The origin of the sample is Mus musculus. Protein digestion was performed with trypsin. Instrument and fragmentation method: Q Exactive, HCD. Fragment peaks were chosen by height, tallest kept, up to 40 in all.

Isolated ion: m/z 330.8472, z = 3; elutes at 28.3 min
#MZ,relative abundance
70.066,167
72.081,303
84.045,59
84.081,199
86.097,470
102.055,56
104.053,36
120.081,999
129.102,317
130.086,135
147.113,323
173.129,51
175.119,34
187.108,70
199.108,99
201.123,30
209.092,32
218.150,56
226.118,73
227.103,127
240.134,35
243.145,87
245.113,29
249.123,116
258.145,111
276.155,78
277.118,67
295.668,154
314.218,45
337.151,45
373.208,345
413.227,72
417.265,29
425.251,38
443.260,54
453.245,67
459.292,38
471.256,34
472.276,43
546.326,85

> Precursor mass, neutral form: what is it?
That works out to 989.520 Da: (m/z − 1.00728) × 3.

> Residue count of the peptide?
8 residues.

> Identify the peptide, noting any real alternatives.
1) FENKVPEK (very high)

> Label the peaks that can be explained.
imm P (70.066); imm V (72.081); imm E-H2O (84.045); imm K-NH3 (84.081); imm E (102.055); imm F (120.081); y1-H2O (129.102); y1-NH3 (130.086); y1 (147.113); y3++ (187.108); internal PE-CO (199.108); internal PE-H2O (209.092); internal PE (227.103); internal NK (243.145); a2 (249.123); y2-H2O (258.145); y2 (276.155); b2 (277.118); y3 (373.208); y7-H2O++ (413.227); internal ENKV (471.256); y4 (472.276)

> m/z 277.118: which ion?
m/z 277.118 is assigned as b2, that is, the first 2 residues (FE), charge 1+.

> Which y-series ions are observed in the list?
y1, y2, y3 and y4.

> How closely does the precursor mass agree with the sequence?
The m/z calculates to 330.8467, so the error is +1.6 ppm.